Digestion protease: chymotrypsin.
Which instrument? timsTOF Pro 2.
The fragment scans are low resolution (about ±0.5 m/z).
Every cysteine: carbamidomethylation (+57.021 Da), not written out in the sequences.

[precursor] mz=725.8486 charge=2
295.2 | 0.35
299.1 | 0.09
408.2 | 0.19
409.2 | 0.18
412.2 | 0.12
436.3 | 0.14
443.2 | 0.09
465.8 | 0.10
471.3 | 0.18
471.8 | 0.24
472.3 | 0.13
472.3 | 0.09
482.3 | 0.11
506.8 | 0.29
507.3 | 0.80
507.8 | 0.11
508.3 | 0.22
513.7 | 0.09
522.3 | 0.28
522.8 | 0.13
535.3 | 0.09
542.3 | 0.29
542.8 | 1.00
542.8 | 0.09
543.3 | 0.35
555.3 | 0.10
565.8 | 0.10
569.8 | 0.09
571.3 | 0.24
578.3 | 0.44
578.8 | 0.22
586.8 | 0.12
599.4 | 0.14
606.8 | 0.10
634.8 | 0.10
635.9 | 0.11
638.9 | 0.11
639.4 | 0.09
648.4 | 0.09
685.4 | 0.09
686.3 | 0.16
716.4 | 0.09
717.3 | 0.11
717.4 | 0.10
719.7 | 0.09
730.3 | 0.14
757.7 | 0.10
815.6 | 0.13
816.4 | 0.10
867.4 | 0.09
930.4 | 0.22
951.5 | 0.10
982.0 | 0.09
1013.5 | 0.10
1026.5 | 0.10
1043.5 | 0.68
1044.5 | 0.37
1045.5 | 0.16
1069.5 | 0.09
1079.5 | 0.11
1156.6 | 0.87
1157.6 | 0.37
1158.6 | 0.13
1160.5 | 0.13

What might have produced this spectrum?
LAEEKDEDLLFE
Estimated probability: 99%

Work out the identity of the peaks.
295.2 y2, 408.2 y3, 443.2 b4, 543.3 a5, 571.3 b5, 686.3 b6, 930.4 b8, 1026.5 b9-NH3, 1043.5 b9, 1044.5 b9 iso1, 1156.6 b10, 1157.6 b10 iso1

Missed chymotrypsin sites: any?
4 in total, after L1, L9, L10 and F11.

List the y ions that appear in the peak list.
y2 and y3.

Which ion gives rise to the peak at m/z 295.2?
What appears at m/z 295.2 is y2, namely the last 2 residues (FE), charge 1+.

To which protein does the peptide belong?
V-type proton ATPase subunit D (ATP6V1D, Q9Y5K8), residues 236 to 247.